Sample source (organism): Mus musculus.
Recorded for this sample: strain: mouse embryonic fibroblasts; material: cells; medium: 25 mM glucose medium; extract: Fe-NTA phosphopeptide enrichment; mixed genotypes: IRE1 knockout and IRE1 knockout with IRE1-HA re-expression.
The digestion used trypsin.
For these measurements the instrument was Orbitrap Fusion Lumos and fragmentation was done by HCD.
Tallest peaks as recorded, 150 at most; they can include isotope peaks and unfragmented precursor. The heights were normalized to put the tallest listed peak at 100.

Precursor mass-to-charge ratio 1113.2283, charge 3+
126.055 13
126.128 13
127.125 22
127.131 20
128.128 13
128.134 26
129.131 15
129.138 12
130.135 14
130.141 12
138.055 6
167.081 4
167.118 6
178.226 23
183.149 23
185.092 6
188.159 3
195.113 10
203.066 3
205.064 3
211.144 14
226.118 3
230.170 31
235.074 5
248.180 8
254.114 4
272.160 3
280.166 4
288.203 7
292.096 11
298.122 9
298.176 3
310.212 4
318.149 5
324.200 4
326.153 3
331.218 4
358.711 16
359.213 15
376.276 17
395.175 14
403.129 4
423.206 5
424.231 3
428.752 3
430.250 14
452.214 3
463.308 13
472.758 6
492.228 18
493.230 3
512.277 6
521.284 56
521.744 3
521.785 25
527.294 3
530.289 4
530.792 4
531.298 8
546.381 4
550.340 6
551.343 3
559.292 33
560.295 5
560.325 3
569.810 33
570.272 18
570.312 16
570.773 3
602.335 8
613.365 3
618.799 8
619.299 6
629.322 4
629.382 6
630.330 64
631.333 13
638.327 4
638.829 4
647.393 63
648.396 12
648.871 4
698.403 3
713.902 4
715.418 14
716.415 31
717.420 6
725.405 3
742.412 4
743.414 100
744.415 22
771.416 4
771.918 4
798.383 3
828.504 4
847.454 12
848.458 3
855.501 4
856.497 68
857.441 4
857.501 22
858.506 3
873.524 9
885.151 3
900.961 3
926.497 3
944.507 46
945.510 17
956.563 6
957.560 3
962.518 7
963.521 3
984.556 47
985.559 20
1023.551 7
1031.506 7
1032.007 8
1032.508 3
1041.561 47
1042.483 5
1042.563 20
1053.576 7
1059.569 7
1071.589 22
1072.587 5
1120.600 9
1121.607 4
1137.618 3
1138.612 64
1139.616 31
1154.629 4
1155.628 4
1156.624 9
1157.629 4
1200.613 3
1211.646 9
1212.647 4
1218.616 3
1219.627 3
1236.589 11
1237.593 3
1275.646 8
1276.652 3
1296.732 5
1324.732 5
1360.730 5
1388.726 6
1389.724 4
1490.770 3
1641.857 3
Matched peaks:
| m/z | ion |
|---|---|
| 376.28 | y1 +K[+229.1629] |
| 463.31 | y2 +S |
| 550.34 | y3 +S |
| 647.39 | y4 +P |
| 324.20 | y4 2+ |
| 1042.48 | y7 +PMS[+79.9663] |
| 521.74 | y7 2+ |
| 570.27 | y8 2+ +P |
| 1236.59 | y9 +P |
| 618.80 | y9 2+ |
| 430.25 | b2 +[+229.1629]-EA |
| 559.29 | b3 +E |
| 630.33 | b4 +A |
| 743.41 | b5 +L |
| 856.50 | b6 +L |
| 984.56 | b7 +Q |
| 1071.59 | b8 +S |
| 1218.62 | b9 +M[+15.9949] |
| 1275.65 | b10 +G |
| 1388.73 | b11 +L |
| 629.38 | y4-H2O |
| 716.42 | y5-H3PO4 |
| 358.71 | y5-H3PO4 2+ |
| 847.45 | y6-H3PO4 |
| 424.23 | y6-H3PO4 2+ |
| 944.51 | y7-H3PO4 |
| 472.76 | y7-H3PO4 2+ |
| 1041.56 | y8-H3PO4 |
| 521.28 | y8-H3PO4 2+ |
| 1138.61 | y9-H3PO4 |
| 569.81 | y9-H3PO4 2+ |
| 926.50 | y16-H3PO4 2+ |
| 725.41 | b5-H2O |
| 1053.58 | b8-H2O |
| 1154.63 | b9-CH4SO |
| 1200.61 | b9-H2O |
| 1211.65 | b10-CH4SO |
| 1324.73 | b11-CH4SO |
| 1641.86 | b14-CH4SO |
| 331.22 | a1 |
| 531.30 | a3 |
| 602.34 | a4 |
| 715.42 | a5 |
| 828.50 | a6 |
| 956.56 | a7 |
| 1360.73 | a11 |
| 167.08 | SP-H2O internal |
| 167.12 | PP-CO internal |
| 183.15 | PI-CO internal |
| 185.09 | SP internal |
| 195.11 | PP internal |
| 203.07 | DS internal |
| 205.06 | M[+15.9949]G internal |
| 211.14 | PI internal |
| 235.07 | SM[+15.9949] internal |
| 272.16 | GLT internal |
| 280.17 | SPI-H2O internal |
| 292.10 | SM[+15.9949]G internal |
| 298.18 | SPI internal |
| 310.21 | PIV internal |
| 318.15 | M[+15.9949]GL internal |
| 326.15 | PPM internal |
| 423.21 | PPPM internal |
| 230.17 | whole tag |
| 126.13 | tag reporter |
| 127.13 | tag reporter |
| 127.13 | tag reporter |
| 128.13 | tag reporter |
| 128.13 | tag reporter |
| 129.13 | tag reporter |
| 129.14 | tag reporter |
| 130.14 | tag reporter |
| 130.14 | tag reporter |
| 521.79 | y8-H3PO4 2+ 13C |
| 551.34 | y3 13C |
| 560.30 | b3 13C |
| 570.31 | y9-H3PO4 2+ 13C |
| 570.77 | y8 2+ 13C |
| 619.30 | y9 2+ 13C |
| 631.33 | b4 13C |
| 648.40 | y4 13C |
| 717.42 | y5-H3PO4 13C |
| 744.42 | b5 13C |
| 848.46 | y6-H3PO4 13C |
| 857.50 | b6 13C |
| 858.51 | b6 13C2 |
| 945.51 | y7-H3PO4 13C |
| 957.56 | a7 13C |
| 985.56 | b7 13C |
| 1042.56 | y8-H3PO4 13C |
| 1072.59 | b8 13C |
| 1139.62 | y9-H3PO4 13C |
| 1155.63 | b9-CH4SO 13C |
| 1212.65 | b10-CH4SO 13C |
| 1219.63 | b9 13C |
| 1237.59 | y9 13C |
| 1276.65 | b10 13C |
| 1389.72 | b11 13C |
Likeliest peptide: [+229.1629]-EAEALLQSM[+15.9949]GLTTDSPIVPPPMS[+79.9663]PSSK[+229.1629] 99%
PTMs: a TMT 6/10/11-plex tag on the N-terminus, oxidation on M9, phosphorylation on S23 and a TMT 6/10/11-plex tag on K27
Precursor error: -0.3 ppm
Share of listed intensity explained: 83%
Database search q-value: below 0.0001
Protein: Cytoplasmic dynein 1 intermediate chain 2 (Dync1i2, O88487)
Taxon: Mus musculus
Stretches of unproven order: E1-A2, T12-V18, P21-S23